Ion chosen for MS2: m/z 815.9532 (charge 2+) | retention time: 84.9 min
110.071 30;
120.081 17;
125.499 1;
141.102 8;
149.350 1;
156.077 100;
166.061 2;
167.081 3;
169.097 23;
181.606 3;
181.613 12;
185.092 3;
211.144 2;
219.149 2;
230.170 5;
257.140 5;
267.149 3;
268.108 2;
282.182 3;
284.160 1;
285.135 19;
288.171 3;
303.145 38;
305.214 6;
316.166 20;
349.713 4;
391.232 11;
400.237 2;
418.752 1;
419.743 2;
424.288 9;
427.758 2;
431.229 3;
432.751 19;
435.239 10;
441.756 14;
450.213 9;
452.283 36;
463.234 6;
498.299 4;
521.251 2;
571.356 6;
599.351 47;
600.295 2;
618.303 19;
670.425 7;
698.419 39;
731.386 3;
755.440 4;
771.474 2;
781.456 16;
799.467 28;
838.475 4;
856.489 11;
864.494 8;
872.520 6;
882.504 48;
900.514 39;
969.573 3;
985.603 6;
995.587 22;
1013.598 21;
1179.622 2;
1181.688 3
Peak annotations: [(156.077, "y1"), (303.145, "y2"), (450.213, "y3"), (521.251, "y4"), (618.303, "y5"), (731.386, "y6"), (1179.622, "y10"), (452.283, "b1"), (599.351, "b2"), (698.419, "b3"), (799.467, "b4"), (900.514, "b5"), (1013.598, "b6"), (1181.688, "b8"), (285.135, "y2-H2O"), (781.456, "b4-H2O"), (882.504, "b5-H2O"), (995.587, "b6-H2O"), (424.288, "a1"), (571.356, "a2"), (670.425, "a3"), (771.474, "a4"), (872.520, "a5"), (985.603, "a6"), (141.102, "int PA-CO"), (169.097, "int PA"), (211.144, "int LP"), (282.182, "int LPA"), (316.166, "int PAF"), (463.234, "int PAFF"), (110.071, "Imm-H"), (120.081, "Imm-F"), (305.214, "tag ion")]
Shortlist:
1. (+304.21)-FFVTTLPAFFH: 0.99
Modifications: a TMTpro tag on the N-terminus | Monoisotopic mass: 1629.8880 Da | Precursor mass error: +2.4 ppm | Matched intensity: 81% | Cleavages seen: 10 of 10 | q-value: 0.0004 | Source protein: Thioredoxin-related transmembrane protein 4 (TMX4, Q9H1E5) | Precursor neutral mass: 1629.892 Da | Cleavage: one end was not made by the enzyme

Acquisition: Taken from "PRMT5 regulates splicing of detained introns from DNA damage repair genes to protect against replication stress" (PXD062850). Sample: Homo sapiens. Experimental condition: material: Merkel cell carcinoma cells. For digestion, trypsin was used. Instrument: Orbitrap Eclipse; fragmentation: HCD.